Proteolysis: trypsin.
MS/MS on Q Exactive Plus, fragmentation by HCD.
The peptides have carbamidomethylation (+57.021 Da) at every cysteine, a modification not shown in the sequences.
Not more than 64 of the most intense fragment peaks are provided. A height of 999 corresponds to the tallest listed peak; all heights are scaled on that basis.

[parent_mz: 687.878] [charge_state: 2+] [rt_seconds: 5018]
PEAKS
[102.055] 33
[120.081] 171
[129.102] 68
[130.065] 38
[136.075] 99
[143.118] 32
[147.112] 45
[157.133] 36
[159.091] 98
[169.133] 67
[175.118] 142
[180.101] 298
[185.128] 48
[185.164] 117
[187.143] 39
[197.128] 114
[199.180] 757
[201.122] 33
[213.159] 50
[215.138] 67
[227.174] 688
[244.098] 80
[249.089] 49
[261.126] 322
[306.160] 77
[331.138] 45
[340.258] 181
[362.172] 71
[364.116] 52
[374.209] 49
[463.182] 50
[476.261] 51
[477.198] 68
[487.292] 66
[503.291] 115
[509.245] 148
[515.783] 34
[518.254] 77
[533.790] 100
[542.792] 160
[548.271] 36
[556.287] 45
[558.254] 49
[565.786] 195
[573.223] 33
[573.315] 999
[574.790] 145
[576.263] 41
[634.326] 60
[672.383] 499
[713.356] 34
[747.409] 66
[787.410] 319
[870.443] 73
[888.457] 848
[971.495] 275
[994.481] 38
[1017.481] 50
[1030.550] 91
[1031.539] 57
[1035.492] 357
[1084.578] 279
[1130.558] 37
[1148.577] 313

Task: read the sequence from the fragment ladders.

From precursor m/z 687.878 and charge 2+, the neutral mass comes to 1373.741 Da.

From a start of water plus a proton (19.018), the y ions read from the C-terminal end:
y1 175.118: +156.100 = R
y2 306.160: +131.042 = M
y4 476.261: +170.101 = a gap that may be A + V, or G + L/I (this step gives no order)
y5 573.315: +97.054 = P
y6 672.383: +99.068 = V
y7 787.410: +115.027 = D
y8 888.457: +101.047 = T
y9 1035.492: +147.035 = M(+15.99)
y10 1148.577: +113.085 = L/I
Delta mass, final y ion to intact peptide (MH+): 226.17 = possibly L/I + L/I

b-ion series, N-terminus onward, starting at 1.007 (a proton):
b2 227.174: +226.167 = possibly L/I + L/I
b3 340.258: +113.084 = L/I
b4 487.292: +147.034 = M(+15.99)

That gives <gap 226.167>LM[Oxidation]TDVP<gap 170.101>MR; these steps do not settle the rest. L is written for L/I.

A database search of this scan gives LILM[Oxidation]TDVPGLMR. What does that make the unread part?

LI weighs 226.168, for the gap of 226.167.
GL weighs 170.106, for the gap of 170.101.
Peptide mass: 1373.741 Da (calculated).

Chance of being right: 0.99
Marked peaks:
169.13 → int. VP-CO
175.12 → y1
197.13 → int. VP
199.18 → a2
227.17 → b2
249.09 → int. M[Oxidation]T
261.13 → int. LM[Oxidation]
306.16 → y2
340.26 → b3
362.17 → int. LM[Oxidation]T
364.12 → int. M[Oxidation]TD
374.21 → int. ILM[Oxidation]
463.18 → int. M[Oxidation]TDV
476.26 → y4
477.20 → int. LM[Oxidation]TD
487.29 → b4
509.25 → y9-H2O++
518.25 → y9++
542.79 → y10-CH4SO++
556.29 → y5-NH3
565.79 → y10-H2O++
573.32 → y5
574.79 → y10++
672.38 → y6
787.41 → y7
870.44 → y8-H2O
888.46 → y8
971.50 → y9-CH4SO
1017.48 → y9-H2O
1035.49 → y9
1084.58 → y10-CH4SO
1130.56 → y10-H2O
1148.58 → y10